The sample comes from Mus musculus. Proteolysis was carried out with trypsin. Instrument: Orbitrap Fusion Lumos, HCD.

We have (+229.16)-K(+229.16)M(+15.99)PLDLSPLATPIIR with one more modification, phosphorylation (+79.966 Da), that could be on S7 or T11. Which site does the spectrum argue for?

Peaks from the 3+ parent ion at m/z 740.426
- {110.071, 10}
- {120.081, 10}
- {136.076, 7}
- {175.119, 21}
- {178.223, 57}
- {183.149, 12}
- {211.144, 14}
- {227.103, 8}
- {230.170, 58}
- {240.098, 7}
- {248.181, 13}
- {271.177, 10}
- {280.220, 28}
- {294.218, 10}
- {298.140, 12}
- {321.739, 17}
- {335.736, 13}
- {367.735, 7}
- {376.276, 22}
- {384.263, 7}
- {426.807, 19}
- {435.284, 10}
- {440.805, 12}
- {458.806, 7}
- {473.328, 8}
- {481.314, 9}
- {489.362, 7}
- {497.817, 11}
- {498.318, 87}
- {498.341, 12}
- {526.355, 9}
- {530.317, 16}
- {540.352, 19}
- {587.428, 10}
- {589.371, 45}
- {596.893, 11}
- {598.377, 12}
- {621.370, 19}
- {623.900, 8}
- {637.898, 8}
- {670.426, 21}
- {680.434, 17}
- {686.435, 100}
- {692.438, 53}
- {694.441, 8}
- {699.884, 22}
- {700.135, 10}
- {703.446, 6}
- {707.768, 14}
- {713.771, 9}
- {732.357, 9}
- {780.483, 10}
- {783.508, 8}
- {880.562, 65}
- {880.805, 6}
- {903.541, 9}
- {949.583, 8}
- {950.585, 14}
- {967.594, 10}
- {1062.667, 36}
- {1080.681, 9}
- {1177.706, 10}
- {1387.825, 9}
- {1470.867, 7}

Localized to S7: (+229.16)-K(+229.16)M(+15.99)PLDLS(+79.97)PLATPIIR. Compatible with y6 at 670.426, y7 at 783.508 and y8 at 880.562: S7. Not compatible: T11.

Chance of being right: 99%
Peak identities: 175.12 -> y1, 498.34 -> y4, 670.43 -> y6, 783.51 -> y7, 880.56 -> y8, 587.43 -> b1, 294.22 -> b1^2, 367.74 -> b2^2, 530.32 -> b5^2, 271.18 -> y2-NH3, 384.26 -> y3-NH3, 481.31 -> y4-NH3, 949.58 -> y9-H3PO4, 1062.67 -> y10-H3PO4, 1387.83 -> y13-H3PO4, 621.37 -> b7-H3PO4^2, 707.77 -> precursor-H3PO4^3, 230.17 -> tag ion